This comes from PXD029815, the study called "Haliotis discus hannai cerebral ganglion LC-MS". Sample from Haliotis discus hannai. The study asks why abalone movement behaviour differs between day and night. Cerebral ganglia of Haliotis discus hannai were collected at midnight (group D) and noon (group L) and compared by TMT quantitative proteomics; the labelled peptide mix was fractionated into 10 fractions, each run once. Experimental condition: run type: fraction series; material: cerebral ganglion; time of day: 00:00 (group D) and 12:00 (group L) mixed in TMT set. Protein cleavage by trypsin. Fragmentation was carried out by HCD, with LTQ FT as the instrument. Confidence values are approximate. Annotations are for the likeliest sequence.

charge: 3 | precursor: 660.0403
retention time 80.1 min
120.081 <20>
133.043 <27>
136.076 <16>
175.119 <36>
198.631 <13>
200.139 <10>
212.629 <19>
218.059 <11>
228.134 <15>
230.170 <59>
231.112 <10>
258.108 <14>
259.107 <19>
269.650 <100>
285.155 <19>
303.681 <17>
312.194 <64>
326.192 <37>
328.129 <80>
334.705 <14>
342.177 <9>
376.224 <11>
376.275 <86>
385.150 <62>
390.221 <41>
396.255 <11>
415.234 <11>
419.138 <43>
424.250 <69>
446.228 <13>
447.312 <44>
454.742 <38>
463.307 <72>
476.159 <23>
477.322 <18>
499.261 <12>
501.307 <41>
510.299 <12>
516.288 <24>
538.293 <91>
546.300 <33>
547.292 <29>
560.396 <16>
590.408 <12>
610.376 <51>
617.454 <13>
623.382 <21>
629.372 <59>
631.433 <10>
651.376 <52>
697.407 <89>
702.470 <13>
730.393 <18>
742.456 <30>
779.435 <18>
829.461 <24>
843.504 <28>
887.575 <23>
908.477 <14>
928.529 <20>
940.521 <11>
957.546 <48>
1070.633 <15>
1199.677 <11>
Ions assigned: 175.119 -> y1 | 516.288 -> y4 | 629.372 -> y5 | 742.456 -> y6 | 843.504 -> y7 | 957.546 -> y8 | 1070.633 -> y9 | 1199.677 -> y10 | 424.250 -> b2 | 212.629 -> b2++ | 538.293 -> b3 | 269.650 -> b3++ | 651.376 -> b4 | 326.192 -> b4++ | 779.435 -> b5 | 390.221 -> b5++ | 908.477 -> b6 | 454.742 -> b6++ | 499.261 -> y4-NH3 | 940.521 -> y8-NH3 | 446.228 -> b6-NH3++ | 396.255 -> a2 | 510.299 -> a3 | 623.382 -> a4 | 342.177 -> INN internal | 230.170 -> tag ion
Match: [TMT6plex]-GHNIQELNTIINNLR, probability 99%
Error: +1.6 ppm
Cleavages seen: 11 of 14
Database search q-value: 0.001
Protein match: Hemocyanin type 2 (A0A7R6MNQ8)
Measured neutral mass: 1977.099 Da